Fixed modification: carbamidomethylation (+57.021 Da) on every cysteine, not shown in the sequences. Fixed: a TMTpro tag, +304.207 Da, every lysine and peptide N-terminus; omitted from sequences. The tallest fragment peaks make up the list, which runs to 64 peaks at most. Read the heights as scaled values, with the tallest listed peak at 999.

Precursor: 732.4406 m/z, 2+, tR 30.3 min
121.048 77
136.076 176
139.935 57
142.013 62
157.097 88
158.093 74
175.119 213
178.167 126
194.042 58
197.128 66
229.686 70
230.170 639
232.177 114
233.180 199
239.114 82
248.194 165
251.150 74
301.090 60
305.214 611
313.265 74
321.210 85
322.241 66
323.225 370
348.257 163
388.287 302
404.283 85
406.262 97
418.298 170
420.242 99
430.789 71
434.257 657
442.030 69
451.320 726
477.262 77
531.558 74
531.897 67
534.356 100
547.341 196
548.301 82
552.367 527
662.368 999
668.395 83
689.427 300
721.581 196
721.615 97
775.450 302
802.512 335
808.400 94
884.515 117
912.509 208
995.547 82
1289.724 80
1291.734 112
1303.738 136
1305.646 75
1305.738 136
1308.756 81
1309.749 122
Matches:
#1 EIDLHTK - 99%
Modified residues: only the fixed ones
Molecular formula: C53[13C]14H112N12[15N]4O19
Theoretical neutral mass: 1462.8641 Da
Precursor mass error: +1.8 ppm
Intensity explained: 51%
Bonds covered: 6 of 6
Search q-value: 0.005
Protein match: Kinesin family member 13B (Kif13b, A0ABK0LK29)
Location: 93-99
Organism: Rattus norvegicus
Observed mass: 1462.867 Da
Peak labels: 239.114 -> int(HT), 251.150 -> int(LH), 305.214 -> intact tag, 406.262 -> a1, 434.257 -> b1, 451.320 -> y1, 534.356 -> y2-H2O, 547.341 -> b2, 552.367 -> y2, 662.368 -> b3, 689.427 -> y3, 775.450 -> b4, 802.512 -> y4, 884.515 -> a5, 912.509 -> b5, 995.547 -> b6-H2O

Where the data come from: Origin (species): Rattus norvegicus. The proteins were cleaved with trypsin. The instrument was Orbitrap Fusion, and the fragmentation method was HCD.